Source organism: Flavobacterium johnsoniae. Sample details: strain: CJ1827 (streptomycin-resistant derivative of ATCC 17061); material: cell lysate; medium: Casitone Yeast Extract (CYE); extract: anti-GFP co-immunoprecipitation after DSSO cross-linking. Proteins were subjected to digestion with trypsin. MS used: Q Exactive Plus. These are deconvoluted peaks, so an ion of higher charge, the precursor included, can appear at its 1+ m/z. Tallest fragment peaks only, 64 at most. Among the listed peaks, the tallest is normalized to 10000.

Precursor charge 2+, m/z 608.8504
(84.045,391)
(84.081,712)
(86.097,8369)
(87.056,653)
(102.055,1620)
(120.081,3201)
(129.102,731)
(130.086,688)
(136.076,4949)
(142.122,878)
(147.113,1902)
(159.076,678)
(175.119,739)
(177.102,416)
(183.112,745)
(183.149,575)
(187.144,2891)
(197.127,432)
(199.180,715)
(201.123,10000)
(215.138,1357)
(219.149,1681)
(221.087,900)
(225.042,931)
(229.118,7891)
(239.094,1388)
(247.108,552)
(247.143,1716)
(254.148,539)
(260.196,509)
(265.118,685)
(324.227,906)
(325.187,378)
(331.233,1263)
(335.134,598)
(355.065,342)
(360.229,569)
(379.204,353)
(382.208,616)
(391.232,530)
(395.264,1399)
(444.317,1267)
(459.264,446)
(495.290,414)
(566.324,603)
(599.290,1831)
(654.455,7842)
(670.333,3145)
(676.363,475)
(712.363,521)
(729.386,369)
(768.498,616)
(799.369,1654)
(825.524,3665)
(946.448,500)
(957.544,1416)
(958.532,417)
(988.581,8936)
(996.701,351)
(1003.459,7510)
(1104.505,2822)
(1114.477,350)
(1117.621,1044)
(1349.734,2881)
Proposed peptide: VEYGNPIIAIK [99%]
Calculated monoisotopic mass: 1215.6863 Da; Intensity explained: 58%; Backbone bonds with an ion: 9 of 10; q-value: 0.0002; Species: Flavobacterium johnsoniae; Precursor neutral mass: 1215.686 Da; Residues whose order the peaks leave open: P6-I7
Interpreted peaks:
201.123,a2
988.581,y9
86.097,L/I immonium
229.118,b2
654.455,y6
136.076,Y immonium
825.524,y8
147.113,y1
102.055,E immonium
395.264,internal-PIIA
444.317,y4
331.233,y3
1117.621,y10
324.227,internal-PII
129.102,y1-H2O
84.081,K-NH3 immonium
130.086,y1-NH3
87.056,N immonium
768.498,y7
382.208,internal-GNPI
335.134,internal-YGN
260.196,y2
84.045,E-H2O immonium
325.187,internal-NPI